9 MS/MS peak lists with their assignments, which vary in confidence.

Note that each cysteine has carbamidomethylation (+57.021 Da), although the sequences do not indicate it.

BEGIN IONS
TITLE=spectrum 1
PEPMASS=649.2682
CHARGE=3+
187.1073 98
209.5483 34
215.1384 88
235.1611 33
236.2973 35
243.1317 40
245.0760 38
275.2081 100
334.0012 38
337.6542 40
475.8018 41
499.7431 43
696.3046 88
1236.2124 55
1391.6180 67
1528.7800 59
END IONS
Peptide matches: {"QECHCHAGWAPPHCAK": "60%"}
Peak identities: 1391.62 [y(12)+], 696.30 [y(12)++]

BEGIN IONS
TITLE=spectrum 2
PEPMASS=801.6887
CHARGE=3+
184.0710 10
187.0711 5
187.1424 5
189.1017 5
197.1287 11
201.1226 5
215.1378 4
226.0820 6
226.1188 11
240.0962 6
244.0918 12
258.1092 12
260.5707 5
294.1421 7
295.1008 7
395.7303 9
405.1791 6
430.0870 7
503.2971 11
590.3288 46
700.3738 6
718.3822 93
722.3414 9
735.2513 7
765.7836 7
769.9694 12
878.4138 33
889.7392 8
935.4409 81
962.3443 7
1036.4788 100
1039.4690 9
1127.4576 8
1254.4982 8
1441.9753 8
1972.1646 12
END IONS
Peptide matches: {"GEGFSDQFEQEITGCGASSGALR": "90%"}
Elemental formula: C99H151N29O39S
Peak identities: 503.30 [y(5)+], 590.33 [y(6)+], 718.38 [y(8)+], 878.41 [y(9)+], 935.44 [y(10)+], 1036.48 [y(11)+], 187.07 [b(2)+], 244.09 [b(3)+], 1254.50 [b(11)+], 700.37 [y(8)-H2O+], 226.08 [b(3)-H2O+], 187.14 [internal-IT-CO], 197.13 [internal-IT-H2O], 215.14 [internal-IT], 240.10 [internal-EQ-H2O], 258.11 [internal-EQ], 405.18 [internal-QFE]

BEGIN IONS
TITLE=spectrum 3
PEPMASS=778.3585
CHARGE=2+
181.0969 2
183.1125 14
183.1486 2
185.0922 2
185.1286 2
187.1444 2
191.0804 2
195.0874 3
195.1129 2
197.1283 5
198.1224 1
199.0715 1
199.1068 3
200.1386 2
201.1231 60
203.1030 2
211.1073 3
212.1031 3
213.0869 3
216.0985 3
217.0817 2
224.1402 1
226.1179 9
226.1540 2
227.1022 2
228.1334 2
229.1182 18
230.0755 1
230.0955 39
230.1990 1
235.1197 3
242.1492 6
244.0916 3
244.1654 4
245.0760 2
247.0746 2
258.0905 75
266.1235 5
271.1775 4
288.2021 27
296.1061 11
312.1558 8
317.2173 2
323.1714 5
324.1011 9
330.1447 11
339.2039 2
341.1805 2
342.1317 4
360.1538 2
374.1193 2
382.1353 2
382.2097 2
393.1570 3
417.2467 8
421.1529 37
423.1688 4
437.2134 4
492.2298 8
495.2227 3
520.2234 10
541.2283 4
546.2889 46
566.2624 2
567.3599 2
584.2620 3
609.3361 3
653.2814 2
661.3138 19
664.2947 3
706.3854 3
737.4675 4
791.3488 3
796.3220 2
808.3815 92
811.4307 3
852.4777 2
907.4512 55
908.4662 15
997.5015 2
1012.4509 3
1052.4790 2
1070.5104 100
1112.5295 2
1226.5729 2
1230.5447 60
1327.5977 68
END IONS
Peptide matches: {"EVPCYVFDEELR": "99%"}
Elemental formula: C69H102N16O23S
Peak identities: 288.20 [y(2)+], 417.25 [y(3)+], 546.29 [y(4)+], 661.31 [y(5)+], 808.38 [y(6)+], 907.45 [y(7)+], 1070.51 [y(8)+], 1230.54 [y(9)+], 1327.60 [y(10)+], 229.12 [b(2)+], 271.18 [y(2)-NH3+], 791.35 [y(6)-NH3+], 211.11 [b(2)-H2O+], 201.12 [a(2)+], 197.13 [internal-VP], 217.08 [internal-DE-CO], 230.10 [internal-PC-CO], 245.08 [internal-DE], 258.09 [internal-PC], 296.11 [internal-CY-CO], 324.10 [internal-CY], 374.12 [internal-DEE], 421.15 [internal-PCY], 423.17 [internal-CYV], 520.22 [internal-VPCY]

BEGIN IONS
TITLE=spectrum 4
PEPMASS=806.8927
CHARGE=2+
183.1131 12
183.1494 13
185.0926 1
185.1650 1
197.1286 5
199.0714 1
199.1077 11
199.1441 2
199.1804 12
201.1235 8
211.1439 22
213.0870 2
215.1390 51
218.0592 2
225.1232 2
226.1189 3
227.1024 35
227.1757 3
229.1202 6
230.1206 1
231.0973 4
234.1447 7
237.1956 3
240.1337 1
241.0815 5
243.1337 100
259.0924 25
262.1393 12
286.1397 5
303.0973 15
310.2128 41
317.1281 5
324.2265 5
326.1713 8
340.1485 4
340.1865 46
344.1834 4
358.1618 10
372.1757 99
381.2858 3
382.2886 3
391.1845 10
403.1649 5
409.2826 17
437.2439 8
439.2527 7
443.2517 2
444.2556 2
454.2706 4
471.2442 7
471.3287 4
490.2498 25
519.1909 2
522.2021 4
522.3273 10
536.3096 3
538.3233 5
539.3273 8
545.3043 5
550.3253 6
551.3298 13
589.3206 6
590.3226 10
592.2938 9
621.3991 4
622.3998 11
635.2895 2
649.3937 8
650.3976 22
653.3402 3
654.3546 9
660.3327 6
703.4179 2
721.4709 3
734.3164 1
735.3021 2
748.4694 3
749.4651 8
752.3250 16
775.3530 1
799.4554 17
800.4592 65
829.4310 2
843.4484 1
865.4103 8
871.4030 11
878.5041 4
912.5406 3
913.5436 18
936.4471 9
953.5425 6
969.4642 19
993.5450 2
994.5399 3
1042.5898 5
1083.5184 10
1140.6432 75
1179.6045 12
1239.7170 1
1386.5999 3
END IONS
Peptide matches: {"ILDGMFAICGVSDSK": "90%"}
Elemental formula: C69H113N17O23S2
Peak identities: 234.14 [y(2)+], 592.29 [y(6)+], 752.33 [y(7)+], 865.41 [y(8)+], 936.45 [y(9)+], 1083.52 [y(10)+], 1386.60 [y(13)+], 227.18 [b(2)+], 734.32 [y(7)-H2O+], 735.30 [y(7)-NH3+], 843.45 [b(8)-H2O+], 199.18 [a(2)+]

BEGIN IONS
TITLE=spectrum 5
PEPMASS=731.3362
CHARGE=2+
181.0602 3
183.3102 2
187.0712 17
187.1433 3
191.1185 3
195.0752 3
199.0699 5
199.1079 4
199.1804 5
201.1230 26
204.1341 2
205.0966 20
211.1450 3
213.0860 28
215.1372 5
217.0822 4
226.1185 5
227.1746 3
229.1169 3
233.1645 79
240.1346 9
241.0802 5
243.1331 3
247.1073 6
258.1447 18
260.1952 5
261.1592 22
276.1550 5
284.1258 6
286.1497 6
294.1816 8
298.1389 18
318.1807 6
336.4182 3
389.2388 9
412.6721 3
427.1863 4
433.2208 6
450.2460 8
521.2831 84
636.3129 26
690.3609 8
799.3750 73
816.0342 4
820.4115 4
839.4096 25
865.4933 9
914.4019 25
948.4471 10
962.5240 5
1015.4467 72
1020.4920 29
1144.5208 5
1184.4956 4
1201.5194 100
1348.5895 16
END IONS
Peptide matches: {"LFGETDYDAFQR": "99%"}
Elemental formula: C66H92N16O22
Peak identities: 450.25 [y(3)+], 521.28 [y(4)+], 636.31 [y(5)+], 799.38 [y(6)+], 914.40 [y(7)+], 1015.45 [y(8)+], 1201.52 [y(10)+], 1348.59 [y(11)+], 261.16 [b(2)+], 318.18 [b(3)+], 286.15 [y(2)-NH3+], 433.22 [y(3)-NH3+], 1184.50 [y(10)-NH3+], 233.16 [a(2)+], 187.07 [internal-GE], 199.07 [internal-TD-H2O], 205.10 [internal-FG], 217.08 [internal-TD]

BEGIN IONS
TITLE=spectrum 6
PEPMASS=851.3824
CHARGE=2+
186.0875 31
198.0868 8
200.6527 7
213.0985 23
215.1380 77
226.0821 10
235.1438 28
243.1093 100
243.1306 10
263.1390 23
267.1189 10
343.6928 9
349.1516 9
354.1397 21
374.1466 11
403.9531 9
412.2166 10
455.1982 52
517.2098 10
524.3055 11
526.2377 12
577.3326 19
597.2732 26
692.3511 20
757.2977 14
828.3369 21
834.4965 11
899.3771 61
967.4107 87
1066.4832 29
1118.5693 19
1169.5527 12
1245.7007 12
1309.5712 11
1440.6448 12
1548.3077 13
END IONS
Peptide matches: {"VYMNQVCDDTITSR": "90%"}
Elemental formula: C69H112N20O26S2
Peak identities: 577.33 [y(5)+], 692.35 [y(6)+], 967.41 [y(8)+], 1066.48 [y(9)+], 263.14 [b(2)+], 235.14 [a(2)+], 374.15 [internal-MNQ]

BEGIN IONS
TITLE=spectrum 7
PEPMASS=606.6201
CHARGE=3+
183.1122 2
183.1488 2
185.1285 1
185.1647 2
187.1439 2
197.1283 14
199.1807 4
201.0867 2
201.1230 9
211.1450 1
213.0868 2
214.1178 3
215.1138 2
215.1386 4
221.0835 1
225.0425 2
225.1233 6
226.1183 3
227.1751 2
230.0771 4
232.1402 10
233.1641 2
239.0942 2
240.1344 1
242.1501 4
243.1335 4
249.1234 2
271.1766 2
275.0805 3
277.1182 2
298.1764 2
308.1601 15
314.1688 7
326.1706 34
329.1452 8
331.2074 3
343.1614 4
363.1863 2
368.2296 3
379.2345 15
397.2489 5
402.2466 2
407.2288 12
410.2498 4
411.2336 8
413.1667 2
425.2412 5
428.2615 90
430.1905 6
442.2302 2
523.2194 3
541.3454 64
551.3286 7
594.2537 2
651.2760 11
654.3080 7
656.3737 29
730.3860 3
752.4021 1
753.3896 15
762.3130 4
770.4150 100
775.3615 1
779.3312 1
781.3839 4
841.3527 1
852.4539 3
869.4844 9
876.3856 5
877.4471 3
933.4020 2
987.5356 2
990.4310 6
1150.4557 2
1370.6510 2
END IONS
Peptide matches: {"GALEALLCGGPQGACSEK": "90%"}
Elemental formula: C74H124N22O27S2
Peak identities: 363.19 [y(3)+], 523.22 [y(4)+], 594.25 [y(5)+], 651.28 [y(6)+], 779.33 [y(7)+], 876.39 [y(8)+], 933.40 [y(9)+], 990.43 [y(10)+], 1150.46 [y(11)+], 242.15 [b(3)+], 442.23 [b(5)+], 762.31 [y(7)-NH3+], 430.19 [y(8)-NH3++]

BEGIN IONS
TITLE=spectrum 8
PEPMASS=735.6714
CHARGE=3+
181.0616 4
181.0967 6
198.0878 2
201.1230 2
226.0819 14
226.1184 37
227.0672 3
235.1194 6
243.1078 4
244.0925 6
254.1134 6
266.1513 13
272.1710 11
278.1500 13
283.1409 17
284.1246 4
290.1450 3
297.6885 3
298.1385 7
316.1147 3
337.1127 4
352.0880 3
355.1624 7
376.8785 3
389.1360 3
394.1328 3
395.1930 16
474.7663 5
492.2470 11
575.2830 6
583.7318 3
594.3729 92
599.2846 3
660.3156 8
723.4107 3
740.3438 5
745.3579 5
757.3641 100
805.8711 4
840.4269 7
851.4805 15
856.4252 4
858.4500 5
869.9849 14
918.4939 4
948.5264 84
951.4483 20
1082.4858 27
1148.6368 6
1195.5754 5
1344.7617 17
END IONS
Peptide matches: {"ENQGPAPQGMIMGHPPQEMR": "90%"}
Elemental formula: C91H145N29O29S3
Peak identities: 660.32 [y(5)+], 757.36 [y(6)+], 951.45 [y(8)+], 1082.49 [y(9)+], 1195.58 [y(10)+], 244.09 [b(2)+], 740.34 [y(6)-NH3+], 226.08 [b(2)-H2O+], 227.07 [b(2)-NH3+], 226.12 [internal-GPA], 266.15 [internal-PAP], 283.14 [internal-QGP], 355.16 [internal-PQE]

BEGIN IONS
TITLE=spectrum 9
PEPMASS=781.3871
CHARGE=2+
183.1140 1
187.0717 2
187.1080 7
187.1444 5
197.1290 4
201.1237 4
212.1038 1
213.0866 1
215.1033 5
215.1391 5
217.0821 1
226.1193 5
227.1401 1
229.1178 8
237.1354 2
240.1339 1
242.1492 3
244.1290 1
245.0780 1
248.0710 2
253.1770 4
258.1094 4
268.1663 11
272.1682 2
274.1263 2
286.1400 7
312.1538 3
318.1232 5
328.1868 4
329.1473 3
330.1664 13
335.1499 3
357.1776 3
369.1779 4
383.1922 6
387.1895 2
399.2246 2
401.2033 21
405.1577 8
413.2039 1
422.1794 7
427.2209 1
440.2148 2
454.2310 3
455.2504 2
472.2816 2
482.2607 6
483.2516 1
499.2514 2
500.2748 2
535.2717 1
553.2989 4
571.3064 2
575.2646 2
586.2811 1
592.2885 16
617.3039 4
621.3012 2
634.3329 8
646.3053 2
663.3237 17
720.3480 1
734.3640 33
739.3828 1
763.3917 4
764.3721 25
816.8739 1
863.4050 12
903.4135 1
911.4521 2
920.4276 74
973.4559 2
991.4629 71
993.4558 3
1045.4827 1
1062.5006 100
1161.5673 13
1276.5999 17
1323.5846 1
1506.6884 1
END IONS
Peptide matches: {"ATLDVAAGEAAGLSCR": "99%"}
Elemental formula: C63H108N20O24S
Peak identities: 335.15 [y(2)+], 422.18 [y(3)+], 535.27 [y(4)+], 592.29 [y(5)+], 663.32 [y(6)+], 734.36 [y(7)+], 863.41 [y(8)+], 920.43 [y(9)+], 991.46 [y(10)+], 1062.50 [y(11)+], 1161.57 [y(12)+], 1276.60 [y(13)+], 401.20 [b(4)+], 500.27 [b(5)+], 571.31 [b(6)+], 318.12 [y(2)-NH3+], 405.16 [y(3)-NH3+], 575.26 [y(5)-NH3+], 646.31 [y(6)-NH3+], 973.46 [y(10)-H2O+], 1045.48 [y(11)-NH3+], 268.17 [b(3)-H2O+], 383.19 [b(4)-H2O+], 482.26 [b(5)-H2O+], 553.30 [b(6)-H2O+], 183.11 [internal-LS-H2O], 187.07 [internal-GE], 187.11 [internal-DV-CO], 187.14 [internal-TL-CO], 197.13 [internal-TL-H2O], 201.12 [internal-LS], 215.10 [internal-DV], 215.14 [internal-TL], 229.12 [internal-LD], 242.15 [internal-VAA], 248.07 [internal-SC], 258.11 [internal-AGE], 286.14 [internal-DVA], 312.15 [internal-TLD-H2O], 328.19 [internal-LDV], 329.15 [internal-AAGE], 330.17 [internal-TLD], 357.18 [internal-DVAA], 399.22 [internal-LDVA]

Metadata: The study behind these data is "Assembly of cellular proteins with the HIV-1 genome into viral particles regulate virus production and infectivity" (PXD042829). Species: Homo sapiens. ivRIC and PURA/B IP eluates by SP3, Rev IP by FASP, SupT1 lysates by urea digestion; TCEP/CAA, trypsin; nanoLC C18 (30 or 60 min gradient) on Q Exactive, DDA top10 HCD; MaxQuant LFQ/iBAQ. Digestion protease: trypsin. Run on Q Exactive. Charge deconvolution was applied to those fragments whose charge was readable.